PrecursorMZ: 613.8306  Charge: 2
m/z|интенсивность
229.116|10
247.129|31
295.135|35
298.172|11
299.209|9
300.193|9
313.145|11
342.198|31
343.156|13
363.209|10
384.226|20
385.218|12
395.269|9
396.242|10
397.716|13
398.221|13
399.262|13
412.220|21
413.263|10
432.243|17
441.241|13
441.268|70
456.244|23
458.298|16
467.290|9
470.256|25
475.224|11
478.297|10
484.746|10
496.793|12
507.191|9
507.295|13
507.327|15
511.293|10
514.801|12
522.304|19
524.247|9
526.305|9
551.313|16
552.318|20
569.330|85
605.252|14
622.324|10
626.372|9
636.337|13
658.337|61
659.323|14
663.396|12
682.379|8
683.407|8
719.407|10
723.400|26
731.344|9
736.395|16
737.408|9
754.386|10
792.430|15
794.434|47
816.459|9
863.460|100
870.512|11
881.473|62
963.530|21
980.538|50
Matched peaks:
247.129,y2
658.337,y7
342.198,b3
441.268,b4
569.330,b5
723.400,b7
794.434,b8
881.473,b9
980.538,b10
229.116,y2-H2O
551.313,b5-H2O
863.460,b9-H2O
963.530,b10-NH3
300.193,int(SVL)
412.220,int(PGASV)
456.244,int(LDVQ)
What it could be:
1. LLDVQPGASVLD: 99%
Modifications: none | Monoisotopic mass: 1225.6554 Da | Intensity explained: 52% | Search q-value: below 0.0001 | Taxon: Caulobacter vibrioides | Termini: one end was not made by the enzyme | Residues whose order the peaks leave open: L1-D3, P6-G7, L11-D12

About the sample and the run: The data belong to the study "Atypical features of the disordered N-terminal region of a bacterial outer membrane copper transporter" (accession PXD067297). This sample is of Caulobacter vibrioides NA1000 origin. Recorded for this sample: strain: NA1000; medium: PYE. Digestion of the proteins employed trypsin. What were the spectra measured on? timsTOF Pro.